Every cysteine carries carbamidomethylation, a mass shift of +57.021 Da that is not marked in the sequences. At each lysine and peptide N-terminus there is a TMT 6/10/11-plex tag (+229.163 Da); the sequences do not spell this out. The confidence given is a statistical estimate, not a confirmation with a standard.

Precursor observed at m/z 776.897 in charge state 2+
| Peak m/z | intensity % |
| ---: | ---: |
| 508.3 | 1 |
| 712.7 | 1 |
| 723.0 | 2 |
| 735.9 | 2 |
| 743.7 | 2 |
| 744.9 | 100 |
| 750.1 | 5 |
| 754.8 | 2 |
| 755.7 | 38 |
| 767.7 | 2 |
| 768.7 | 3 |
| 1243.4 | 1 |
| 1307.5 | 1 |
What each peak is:
mz,ion
768.7,p-NH3²⁺
Assignment: ETASAM[+15.9949]ATLGEAR
Confidence: 0.60

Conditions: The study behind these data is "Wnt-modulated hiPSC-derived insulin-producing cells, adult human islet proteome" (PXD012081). The sample originates from Homo sapiens. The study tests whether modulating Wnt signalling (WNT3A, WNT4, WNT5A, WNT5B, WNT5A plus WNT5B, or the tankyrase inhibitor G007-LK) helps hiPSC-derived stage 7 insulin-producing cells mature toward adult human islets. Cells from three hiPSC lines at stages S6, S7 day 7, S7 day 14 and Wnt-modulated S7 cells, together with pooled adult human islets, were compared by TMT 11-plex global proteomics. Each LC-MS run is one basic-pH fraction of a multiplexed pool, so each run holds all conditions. Sample details: run type: fraction series; material: hiPSC-derived pancreatic endocrine cells and adult pancreatic islets (mixed in TMT pool); extract: basic pH reversed-phase peptide fraction. The enzyme used for digestion was trypsin. Which instrument and fragmentation? Orbitrap Fusion and CID. Fragment masses are of low resolution, good to about 0.5 m/z.